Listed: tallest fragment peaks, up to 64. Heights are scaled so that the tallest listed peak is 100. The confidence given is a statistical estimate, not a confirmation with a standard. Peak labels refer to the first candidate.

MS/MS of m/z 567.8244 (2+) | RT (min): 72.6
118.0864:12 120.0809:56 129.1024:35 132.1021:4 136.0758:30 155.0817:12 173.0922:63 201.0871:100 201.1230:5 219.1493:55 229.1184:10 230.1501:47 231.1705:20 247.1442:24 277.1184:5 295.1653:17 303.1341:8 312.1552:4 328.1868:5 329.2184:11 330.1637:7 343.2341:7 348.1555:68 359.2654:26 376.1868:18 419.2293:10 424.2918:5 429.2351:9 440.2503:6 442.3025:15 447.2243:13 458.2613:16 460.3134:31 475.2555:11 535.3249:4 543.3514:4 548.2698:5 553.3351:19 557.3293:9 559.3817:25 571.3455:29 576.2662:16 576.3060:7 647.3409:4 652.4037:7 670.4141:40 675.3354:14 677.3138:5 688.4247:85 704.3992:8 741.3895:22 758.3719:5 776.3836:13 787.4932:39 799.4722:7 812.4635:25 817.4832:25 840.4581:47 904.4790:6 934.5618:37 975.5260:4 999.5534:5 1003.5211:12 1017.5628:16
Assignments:
y1 118.09
y2 231.17
y3 359.27
y4 460.31
y5 559.38
y6 688.42
y7 787.49
y8 934.56
b2 201.09
b3 348.16
b4 447.22
b5 576.27
b6 675.34
b7 776.38
b8 904.48
b9 1017.56
y4-H2O 442.30
y6-H2O 670.41
b7-H2O 758.37
b9-H2O 999.55
a2 173.09
a4 419.23
a5 548.27
a6 647.34
int VT 201.12
int FV-CO 219.15
int VE 229.12
int TK 230.15
int FV 247.14
int EF 277.12
int EVT-H2O 312.16
int VEV 328.19
int VTK 329.22
int EVT 330.16
int TKL 343.23
int EFV 376.19
int VEVT 429.24
int EVTK 458.26
int FVEV 475.26
imm F 120.08
Top hit: AEFVEVTKLV
Confidence in the match: high
Modified residues: none; Share of listed intensity explained: 73%; Backbone bonds with an ion: 8 of 9; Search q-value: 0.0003; Protein: Albumin (ALB, P02769); Observed mass: 1133.634 Da; Stretches of unproven order: A1-E2

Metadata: The sample originates from Homo sapiens. Experimental condition: extract: HLA-I bound peptides (immunoprecipitation). The analysis was done without digesting the sample with a protease. Mass spectrometer Orbitrap Fusion Lumos, fragmentation HCD.